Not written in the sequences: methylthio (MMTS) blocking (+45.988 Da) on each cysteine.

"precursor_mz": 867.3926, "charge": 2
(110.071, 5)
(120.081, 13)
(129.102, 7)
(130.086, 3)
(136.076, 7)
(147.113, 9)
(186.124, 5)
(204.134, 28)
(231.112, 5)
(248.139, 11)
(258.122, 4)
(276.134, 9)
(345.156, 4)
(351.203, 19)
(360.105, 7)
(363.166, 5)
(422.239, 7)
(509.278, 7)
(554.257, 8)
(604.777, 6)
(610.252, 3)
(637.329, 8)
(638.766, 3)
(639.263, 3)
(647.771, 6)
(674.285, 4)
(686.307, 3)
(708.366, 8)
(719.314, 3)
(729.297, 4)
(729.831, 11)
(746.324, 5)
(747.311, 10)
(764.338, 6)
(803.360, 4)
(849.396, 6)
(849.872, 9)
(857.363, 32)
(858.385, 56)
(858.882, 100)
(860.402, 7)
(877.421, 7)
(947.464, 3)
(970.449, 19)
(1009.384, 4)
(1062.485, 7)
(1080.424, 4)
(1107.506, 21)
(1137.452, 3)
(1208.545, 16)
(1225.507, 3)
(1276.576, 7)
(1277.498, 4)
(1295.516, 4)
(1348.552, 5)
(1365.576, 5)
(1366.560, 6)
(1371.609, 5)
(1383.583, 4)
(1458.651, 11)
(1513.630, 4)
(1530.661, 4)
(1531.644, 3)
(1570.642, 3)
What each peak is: y1 147.113; y2 204.134; y3 351.203; y4 422.239; y7 637.329; y8 708.366; y9 857.363; y10 970.449; y11 1107.506; y11^2 554.257; y12 1208.545; y12^2 604.777; y13 1371.609; y13^2 686.307; y14 1458.651; y14^2 729.831; y15^2 803.360; b2 276.134; b3 363.166; b6 764.338; b7 877.421; b11 1225.507; b13 1383.583; b14 1530.661; y1-H2O 129.102; y1-NH3 130.086; y2-H2O 186.124; b2-H2O 258.122; b3-H2O 345.156; b5-NH3 610.252; b6-H2O 746.324; b6-NH3 747.311; b7-NH3 860.402; b8-NH3 1009.384; b9-NH3 1080.424; b10-NH3 1137.452; b12-NH3 1295.516; b12-H2O^2 647.771; b13-H2O 1365.576; b13-NH3 1366.560; b14-NH3 1513.630; b15-NH3 1570.642; a2 248.139; parent-H2O^2 858.385; parent-NH3^2 858.882; H immonium 110.071; F immonium 120.081; Y immonium 136.076
Suggested sequence: QFSYTHICAGASAFGK
Estimated confidence: firm, 99%
Mods: only the fixed ones
Elemental formula: C77H112N20O22S2
Precursor error: +0.3 ppm
Intensity explained: 87%
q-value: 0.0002
Species: Rattus norvegicus
Observed mass: 1732.771 Da
Order not fixed by the main ion series: G10-A11

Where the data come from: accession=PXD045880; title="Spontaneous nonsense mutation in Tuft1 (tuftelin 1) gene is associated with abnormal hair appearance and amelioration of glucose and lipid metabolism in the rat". Material from Rattus norvegicus was analysed. Experimental condition: strain: BXH6 recombinant inbred; material: liver; genotype: wild type. The peptides result from digestion with trypsin. Instrument and fragmentation method: Orbitrap Exploris 480, HCD.